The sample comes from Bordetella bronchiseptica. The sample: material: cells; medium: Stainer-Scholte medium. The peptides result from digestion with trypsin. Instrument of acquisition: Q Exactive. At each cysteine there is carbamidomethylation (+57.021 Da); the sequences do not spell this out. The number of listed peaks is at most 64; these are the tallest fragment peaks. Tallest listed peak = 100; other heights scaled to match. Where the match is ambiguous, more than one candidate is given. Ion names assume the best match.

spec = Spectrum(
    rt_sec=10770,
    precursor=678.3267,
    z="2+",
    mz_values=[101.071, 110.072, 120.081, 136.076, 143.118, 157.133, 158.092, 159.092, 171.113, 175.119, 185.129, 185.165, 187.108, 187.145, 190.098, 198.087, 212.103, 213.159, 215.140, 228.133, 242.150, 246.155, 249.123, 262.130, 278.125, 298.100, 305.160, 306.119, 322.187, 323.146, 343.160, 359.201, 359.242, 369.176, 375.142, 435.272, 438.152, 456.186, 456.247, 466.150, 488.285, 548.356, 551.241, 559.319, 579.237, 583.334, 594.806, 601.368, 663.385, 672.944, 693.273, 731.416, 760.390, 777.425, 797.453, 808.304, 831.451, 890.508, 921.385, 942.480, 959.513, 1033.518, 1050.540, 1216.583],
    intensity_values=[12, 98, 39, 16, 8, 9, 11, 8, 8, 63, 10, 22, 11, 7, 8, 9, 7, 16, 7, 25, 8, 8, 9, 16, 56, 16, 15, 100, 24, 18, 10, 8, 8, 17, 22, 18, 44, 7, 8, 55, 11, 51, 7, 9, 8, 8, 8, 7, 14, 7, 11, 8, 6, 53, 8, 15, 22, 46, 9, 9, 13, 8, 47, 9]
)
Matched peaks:
y1	175.119
y2	322.187
y3	435.272
y4	548.356
y5	663.385
y6	777.425
y7	890.508
y8	1050.540
b3	306.119
b4	466.150
b5	579.237
b6	693.273
b7	808.304
b8	921.385
y1-17	158.092
y2-17	305.160
y8-17	1033.518
a3	278.125
a4	438.152
a5	551.241
internal LN	228.133
internal LND	343.160
internal LNDL	456.247
Q immonium	101.071
H immonium	110.072
F immonium	120.081
First choice: (-17.03)-QGHCLNDLLFR
Reliability: 99%
Mods: cyclisation to pyroglutamate on the N-terminus
Molecular formula: C59H90N18O17S
Calculated mass: 1354.6452 Da
Error: -4.7 ppm
Bonds covered: 8 of 10
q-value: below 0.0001
Protein: Formyltetrahydrofolate deformylase (purU_2, A0ABR4RAR7)
Residues: 97-107
Protein's organism: Bordetella bronchiseptica
Precursor neutral mass: 1354.639 Da
Residues the ladder does not order: Q1-H3